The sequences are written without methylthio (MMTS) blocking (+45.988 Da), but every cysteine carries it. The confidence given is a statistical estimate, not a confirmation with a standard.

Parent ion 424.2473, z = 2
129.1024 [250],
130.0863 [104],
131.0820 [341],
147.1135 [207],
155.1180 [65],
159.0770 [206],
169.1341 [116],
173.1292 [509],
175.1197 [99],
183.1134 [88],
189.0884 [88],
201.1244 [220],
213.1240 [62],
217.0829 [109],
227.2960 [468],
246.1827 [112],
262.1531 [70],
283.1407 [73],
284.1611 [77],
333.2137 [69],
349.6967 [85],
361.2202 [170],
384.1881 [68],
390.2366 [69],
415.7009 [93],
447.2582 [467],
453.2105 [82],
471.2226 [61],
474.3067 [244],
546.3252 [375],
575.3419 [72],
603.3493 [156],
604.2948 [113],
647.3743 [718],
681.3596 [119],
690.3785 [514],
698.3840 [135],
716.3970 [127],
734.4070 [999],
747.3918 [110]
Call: ISTVGGSVK
Probability correct: 0.99
PTMs: none | Elemental formula: C36H66N10O13 | Calculated mass: 846.4811 Da | Precursor error: -1.2 ppm | Intensity explained: 55% | Backbone bonds with an ion: 8 of 8 | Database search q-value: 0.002 | Precursor neutral mass: 846.480 Da | Residues whose order the peaks leave open: none
Peak identities:
- y8+, 734.4070
- y7+, 647.3743
- a2+, 173.1292
- y5+, 447.2582
- y6+, 546.3252
- y1-H2O+, 129.1024
- b2+, 201.1244
- y1+, 147.1135
- y8-H2O+, 716.3970
- y2+, 246.1827
- y1-NH3+, 130.0863
- b2-H2O+, 183.1134
- internal ST, 189.0884
- b3-H2O+, 284.1611
- y4+, 390.2366
- y3+, 333.2137

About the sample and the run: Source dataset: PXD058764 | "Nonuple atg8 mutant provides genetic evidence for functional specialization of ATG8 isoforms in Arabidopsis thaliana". Material from Arabidopsis thaliana was analysed. Recorded for this sample: strain: Col-0; material: seedlings, 7-day-old; extract: streptavidin pull-down of biotinylated proteins, on-bead trypsin digest. Digestion protease: trypsin. Spectra from Orbitrap Exploris 480, fragmentation method HCD.